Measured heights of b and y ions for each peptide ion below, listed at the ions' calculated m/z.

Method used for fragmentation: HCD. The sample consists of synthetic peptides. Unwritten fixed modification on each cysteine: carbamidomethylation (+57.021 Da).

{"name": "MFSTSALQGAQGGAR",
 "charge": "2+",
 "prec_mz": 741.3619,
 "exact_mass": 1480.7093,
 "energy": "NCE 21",
 "x": [175.119,279.116,360.199,366.148,488.258,558.791,559.295,602.307,616.316,625.265,738.349,744.375,857.459,866.408,928.496,994.466,1015.528,1116.576,1122.525,1203.608],
 "rel_int": [300,2600,3000,1300,1800,400,1700,3501,9999,1600,1700,8798,7099,2800,4099,500,4099,1500,1300,3100],
 "label": ["y1","b2","y4","b3","y5","y12^2","y6","y13^2","y7","b6","b7","y8","y9","b8","y10","b10","y11","y12","b11","y13"]}

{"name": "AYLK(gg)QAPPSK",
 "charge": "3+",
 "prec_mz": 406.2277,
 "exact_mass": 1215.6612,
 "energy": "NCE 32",
 "x": [147.113,214.629,234.145,235.108,295.668,331.198,348.192,428.250,435.246,491.788,499.287,590.330,627.346,718.388,869.484],
 "rel_int": [1400,1200,1400,2700,200,4499,300,9999,300,300,1800,200,800,300,300],
 "label": ["y1","y4^2","y2","b2","b4^2","y3","b3","y4","y7^2","y8^2","y5","b4","y6","b5","y7"]}

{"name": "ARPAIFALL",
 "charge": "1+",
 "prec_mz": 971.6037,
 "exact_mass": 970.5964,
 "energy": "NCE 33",
 "x": [228.146,245.186,396.235,463.292,509.319,656.388,727.425,744.465,840.509],
 "rel_int": [9999,2380,1904,1428,3808,3808,6191,4760,8095],
 "label": ["b2","y2","b4","y4","b5","b6","b7","y7","b8"]}

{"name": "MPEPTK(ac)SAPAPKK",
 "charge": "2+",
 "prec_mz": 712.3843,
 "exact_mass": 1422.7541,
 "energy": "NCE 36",
 "x": [147.113,229.101,275.208,358.143,372.261,485.290,533.816,540.350,611.388,646.864,698.420,868.525,969.573,1052.508,1066.625,1195.668,1292.721],
 "rel_int": [1500,1400,300,6098,4699,400,6401,5000,1800,900,2900,1700,1899,1000,9999,1999,1300],
 "label": ["y1","b2","y2","b3","y3","y9^2","y10^2","y5","y6","y12^2","y7","y8","y9","b10","y10","y11","y12"]}

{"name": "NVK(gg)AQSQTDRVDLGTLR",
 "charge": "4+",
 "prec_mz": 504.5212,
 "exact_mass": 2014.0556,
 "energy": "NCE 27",
 "x": [175.119,214.119,264.150,288.203,328.180,389.251,446.272,456.257,465.280,486.249,522.793,527.294,559.356,573.317,601.322,614.322,634.345,637.347,655.352,674.383,680.863,728.861,744.892,780.410,785.403],
 "rel_int": [700,1700,200,300,300,600,1500,800,600,500,1100,500,600,8197,9999,300,1999,2199,800,400,5600,400,2300,1700,600],
 "label": ["y1","b2","b4^2","y2","b5^2","y3","y4","b3","y8^2","b8^2","y9^2","b4","y5","y10^2","y15^3","b16^3","y16^3","y11^2","b5","y6","y12^2","b12^2","y13^2","y14^2","b13^2"]}

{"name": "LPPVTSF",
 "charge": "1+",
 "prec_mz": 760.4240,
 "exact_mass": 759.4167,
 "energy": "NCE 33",
 "x": [166.086,211.144,253.118,308.197,354.166,407.265,508.313,550.287,595.345,647.340],
 "rel_int": [300,3501,200,1899,600,1400,600,1600,400,9999],
 "label": ["y1","b2","y2","b3","y3","b4","b5","y5","b6","y6"]}

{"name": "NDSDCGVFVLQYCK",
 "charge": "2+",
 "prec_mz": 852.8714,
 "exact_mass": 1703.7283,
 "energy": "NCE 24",
 "x": [147.113,230.077,307.143,317.109,432.136,470.207,592.167,598.265,637.307,649.188,711.349,738.336,748.257,795.850,810.418,895.325,957.486,994.393,1056.555,1107.478,1113.576,1235.536,1273.607,1388.634,1398.599,1475.666,1558.630],
 "rel_int": [700,3100,2199,700,1500,3701,700,3601,400,700,6201,500,2400,100,3300,900,9999,1200,1200,600,3601,400,2300,1800,200,1700,200],
 "label": ["y1","b2","y2","b3","b4","y3","b5","y4","y10^2","b6","y5","y12^2","b7","y13^2","y6","b8","y7","b9","y8","b10","y9","b11","y10","y11","b12","y12","b13"]}

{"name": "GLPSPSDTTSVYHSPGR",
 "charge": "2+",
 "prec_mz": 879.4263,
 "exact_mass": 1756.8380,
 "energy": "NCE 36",
 "x": [171.113,175.119,268.166,329.193,416.225,552.775,553.284,610.289,653.805,702.331,716.347,745.847,794.374,815.416,902.448,1003.496,1042.505,1104.543,1219.570,1306.602,1403.655,1490.687,1587.740],
 "rel_int": [300,1400,600,6201,7099,1300,5200,1100,800,7597,7997,1899,1500,2400,6098,5698,700,7299,3000,5097,9999,2500,1600],
 "label": ["b2","y1","b3","y3","y4","y10^2","y5","y11^2","y12^2","y13^2","y6","y14^2","y15^2","y7","y8","y9","b11","y10","y11","y12","y13","y14","y15"]}

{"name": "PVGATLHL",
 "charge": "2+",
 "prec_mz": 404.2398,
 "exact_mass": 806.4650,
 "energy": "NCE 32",
 "x": [132.102,197.128,254.150,269.161,325.187,338.692,382.245,426.235,483.293,539.319,554.330,611.351,710.420],
 "rel_int": [500,1800,800,9999,1300,200,1100,700,500,300,300,3601,1999],
 "label": ["y1","b2","b3","y2","b4","b7^2","y3","b5","y4","b6","y5","y6","y7"]}

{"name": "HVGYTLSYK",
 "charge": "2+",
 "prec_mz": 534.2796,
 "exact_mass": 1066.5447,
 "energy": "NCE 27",
 "x": [147.113,237.135,294.156,310.176,379.695,397.208,457.219,510.292,558.267,611.340,671.351,758.383,774.403,831.425,921.446,930.493],
 "rel_int": [1000,5600,200,1000,100,800,200,300,200,400,500,1000,300,9999,600,3200],
 "label": ["y1","b2","b3","y2","b7^2","y3","b4","y4","b5","y5","b6","b7","y6","y7","b8","y8"]}

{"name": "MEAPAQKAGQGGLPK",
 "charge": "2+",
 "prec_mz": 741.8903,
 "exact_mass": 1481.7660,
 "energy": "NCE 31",
 "x": [147.113,244.166,261.090,332.127,414.271,471.293,492.285,500.217,527.804,576.330,611.849,628.276,656.373,676.370,727.410,827.408,855.505,983.563,1054.600,1126.531,1151.653,1222.690,1239.615,1351.733],
 "rel_int": [600,6498,2900,1500,100,500,300,100,600,9999,6298,300,1500,600,2500,400,1899,900,1000,300,3000,800,1500,100],
 "label": ["y1","y2","b2","b3","y4","y5","y10^2","b5","y11^2","y12^2","y13^2","b6","y7","y14^2","y8","b8","y9","y10","y11","b12","y12","y13","b13","y14"]}